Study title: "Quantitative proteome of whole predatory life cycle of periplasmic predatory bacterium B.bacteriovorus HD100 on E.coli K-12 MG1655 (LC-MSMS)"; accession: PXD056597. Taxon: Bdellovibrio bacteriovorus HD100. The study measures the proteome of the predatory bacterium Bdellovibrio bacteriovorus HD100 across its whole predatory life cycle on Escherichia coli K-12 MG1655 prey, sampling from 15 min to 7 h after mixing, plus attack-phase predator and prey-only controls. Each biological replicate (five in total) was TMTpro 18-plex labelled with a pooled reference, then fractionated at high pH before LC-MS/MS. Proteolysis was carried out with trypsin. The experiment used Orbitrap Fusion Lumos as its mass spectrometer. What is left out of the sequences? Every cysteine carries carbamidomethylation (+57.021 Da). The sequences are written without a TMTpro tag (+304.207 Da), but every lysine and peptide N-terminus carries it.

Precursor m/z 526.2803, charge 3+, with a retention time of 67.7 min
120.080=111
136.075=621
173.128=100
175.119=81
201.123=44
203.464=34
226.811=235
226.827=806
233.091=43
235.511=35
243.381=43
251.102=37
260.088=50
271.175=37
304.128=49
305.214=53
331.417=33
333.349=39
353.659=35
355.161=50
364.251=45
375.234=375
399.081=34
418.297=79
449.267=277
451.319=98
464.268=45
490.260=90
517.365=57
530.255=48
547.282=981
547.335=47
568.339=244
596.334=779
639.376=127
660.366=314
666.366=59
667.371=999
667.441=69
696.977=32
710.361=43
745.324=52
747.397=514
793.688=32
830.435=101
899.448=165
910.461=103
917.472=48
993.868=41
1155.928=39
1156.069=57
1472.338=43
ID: SGFAYSIGDSIR (99%)
Theoretical neutral mass: 1575.8218 Da
Cleavages seen: 9 of 11
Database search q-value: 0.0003
Protein match: Ribonuclease R (vacB, Q6MQN7)
Species: Bdellovibrio bacteriovorus
Measured neutral mass: 1575.819 Da
Marked peaks: 120.08 (F immonium), 136.08 (Y immonium), 173.13 (int SI-CO), 175.12 (y1), 201.12 (int SI), 233.09 (int YS-H2O), 251.10 (int YS), 260.09 (int GDS), 271.18 (y2-NH3), 305.21 (intact tag), 364.25 (a1), 375.23 (y3), 449.27 (b2), 490.26 (y4), 530.26 (y5-NH3), 547.28 (y5), 568.34 (a3), 596.33 (b3), 639.38 (a4), 660.37 (y6), 667.37 (b4), 747.40 (y7), 830.44 (b5), 899.45 (b6-H2O), 910.46 (y8), 917.47 (b6)